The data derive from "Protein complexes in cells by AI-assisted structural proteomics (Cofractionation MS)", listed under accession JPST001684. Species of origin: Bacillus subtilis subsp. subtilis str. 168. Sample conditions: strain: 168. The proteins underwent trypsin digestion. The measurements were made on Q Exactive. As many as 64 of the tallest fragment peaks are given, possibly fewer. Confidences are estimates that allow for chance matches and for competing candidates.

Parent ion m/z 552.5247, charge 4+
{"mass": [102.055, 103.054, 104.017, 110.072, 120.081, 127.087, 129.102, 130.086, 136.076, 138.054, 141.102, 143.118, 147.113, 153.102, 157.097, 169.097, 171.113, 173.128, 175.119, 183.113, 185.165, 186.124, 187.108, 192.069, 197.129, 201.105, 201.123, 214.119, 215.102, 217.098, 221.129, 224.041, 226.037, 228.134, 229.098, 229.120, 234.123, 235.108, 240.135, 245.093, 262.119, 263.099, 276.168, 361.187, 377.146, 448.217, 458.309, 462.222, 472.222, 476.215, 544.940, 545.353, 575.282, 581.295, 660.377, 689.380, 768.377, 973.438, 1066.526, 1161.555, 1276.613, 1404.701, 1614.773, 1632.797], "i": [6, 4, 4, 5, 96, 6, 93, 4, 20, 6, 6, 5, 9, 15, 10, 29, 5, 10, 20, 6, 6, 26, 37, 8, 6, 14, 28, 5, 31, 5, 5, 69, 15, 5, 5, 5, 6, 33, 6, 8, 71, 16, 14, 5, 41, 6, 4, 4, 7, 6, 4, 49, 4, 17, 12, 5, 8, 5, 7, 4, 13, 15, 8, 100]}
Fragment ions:
y1 +R	175.119
y4 +TRI	545.353
y5 +D	660.377
y10^2	581.295
y11 +D	1276.613
y12 +K	1404.701
y13^2 +M	768.377
y14 +P	1632.797
y14^3	544.940
b2 +VD	215.102
b4 +FN	476.215
b5 +V	575.282
y14-H2O	1614.773
a2	187.108
a4	448.217
int FNV	361.187
int DFN	377.146
int PMKD	472.222
E immonium	102.055
F immonium	120.081
Top candidate: VDFNVPMKDGEVTDDTRIR
Confidence: 0.99
Monoisotopic mass: 2206.0688 Da
Error: +0.4 ppm
Share of listed intensity explained: 44%
Bond coverage: 10 of 18
Protein match: Phosphoglycerate kinase (pgk, P40924)
Position in protein: 20-38
Order not fixed by the main ion series: V1-D2, F3-N4, G10-D14, T16-I18